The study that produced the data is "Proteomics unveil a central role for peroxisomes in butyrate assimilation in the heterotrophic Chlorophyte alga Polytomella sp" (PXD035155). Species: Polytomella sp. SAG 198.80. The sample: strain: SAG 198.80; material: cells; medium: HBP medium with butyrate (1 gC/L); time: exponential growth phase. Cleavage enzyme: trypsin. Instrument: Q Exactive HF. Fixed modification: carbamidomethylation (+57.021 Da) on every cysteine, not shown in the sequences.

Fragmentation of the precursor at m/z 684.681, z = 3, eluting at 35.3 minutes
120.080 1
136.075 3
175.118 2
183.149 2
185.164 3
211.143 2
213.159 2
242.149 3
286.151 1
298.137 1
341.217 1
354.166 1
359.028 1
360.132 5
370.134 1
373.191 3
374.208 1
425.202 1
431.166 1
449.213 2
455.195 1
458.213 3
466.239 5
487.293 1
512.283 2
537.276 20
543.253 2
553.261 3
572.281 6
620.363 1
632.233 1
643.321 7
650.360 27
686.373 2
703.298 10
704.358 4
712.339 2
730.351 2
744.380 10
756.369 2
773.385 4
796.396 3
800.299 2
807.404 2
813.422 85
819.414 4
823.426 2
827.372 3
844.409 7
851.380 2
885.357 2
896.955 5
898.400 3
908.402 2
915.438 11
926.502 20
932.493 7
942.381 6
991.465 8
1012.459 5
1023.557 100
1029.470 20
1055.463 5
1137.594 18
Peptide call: LVCAQASNANPLYLAYQR
ID confidence: high, 99%
Formula: C90H142N26O27S
Backbone bonds with an ion: 13 of 17
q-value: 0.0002
Observed mass: 2051.021 Da
Order not fixed by the main ion series: L1-V2, A4-Q5, N8-A9, Y16-Q17
Matched peaks:
120.080 1 none
136.075 3 immonium Y
175.118 2 y1
183.149 2 internal-PL-CO
185.164 3 a2
211.143 2 internal-PL
213.159 2 b2
242.149 3 none
286.151 1 y2-NH3
298.137 1 none
341.217 1 none
354.166 1 none
359.028 1 none
360.132 5 internal-CAQ
370.134 1 none
373.191 3 b3
374.208 1 internal-PLY
425.202 1 none
431.166 1 internal-CAQA
449.213 2 y3-NH3
455.195 1 none
458.213 3 none
466.239 5 y3
487.293 1 internal-PLYL
512.283 2 y8++
537.276 20 y4
543.253 2 none
553.261 3 none
572.281 6 b5
620.363 1 none
632.233 1 none
643.321 7 b6
650.360 27 y5
686.373 2 none
703.298 10 none
704.358 4 none
712.339 2 b7-H2O
730.351 2 b7
744.380 10 none
756.369 2 none
773.385 4 none
796.396 3 y6-NH3
800.299 2 none
807.404 2 none
813.422 85 y6
819.414 4 none
823.426 2 none
827.372 3 b8-NH3
844.409 7 none
851.380 2 none
885.357 2 none
896.955 5 none
898.400 3 b9-NH3
908.402 2 none
915.438 11 b9
926.502 20 y7
932.493 7 none
942.381 6 none
991.465 8 none
1012.459 5 none
1023.557 100 y8
1029.470 20 b10
1055.463 5 none
1137.594 18 y9